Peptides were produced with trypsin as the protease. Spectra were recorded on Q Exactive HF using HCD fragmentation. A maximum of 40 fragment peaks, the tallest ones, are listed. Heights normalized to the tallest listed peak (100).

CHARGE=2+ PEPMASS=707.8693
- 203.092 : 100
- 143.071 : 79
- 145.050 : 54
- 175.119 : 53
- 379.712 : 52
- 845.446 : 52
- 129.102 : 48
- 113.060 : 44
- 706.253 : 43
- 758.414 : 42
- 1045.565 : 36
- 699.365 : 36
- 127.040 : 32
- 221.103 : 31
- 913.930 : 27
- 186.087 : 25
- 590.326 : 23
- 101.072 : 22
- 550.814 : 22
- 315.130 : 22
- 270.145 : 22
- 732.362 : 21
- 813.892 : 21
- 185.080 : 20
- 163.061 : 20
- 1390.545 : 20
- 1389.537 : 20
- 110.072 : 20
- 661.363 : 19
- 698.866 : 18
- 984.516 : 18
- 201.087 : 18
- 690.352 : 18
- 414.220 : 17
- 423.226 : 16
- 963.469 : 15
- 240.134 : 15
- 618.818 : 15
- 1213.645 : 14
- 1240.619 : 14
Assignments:
* 175.119 = y1
* 845.446 = y7
* 699.365 = precursor-NH3++
* 186.087 = b2
* 101.072 = immonium Q
* 550.814 = y9++
* 315.130 = b3
* 732.362 = y6
* 698.866 = precursor-H2O++
* 984.516 = y8-NH3
* 414.220 = y7-H2O++
* 423.226 = y7++
* 1240.619 = b11
Top candidate: GQEVRLSVNQER (90%)
Modified residues: none; Elemental formula: C57H99N21O21; Calculated monoisotopic mass: 1413.7324 Da; Explained intensity: 28%; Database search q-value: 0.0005; Observed mass: 1413.724 Da; Stretches of unproven order: G1-Q2, V4-R5, S7-E11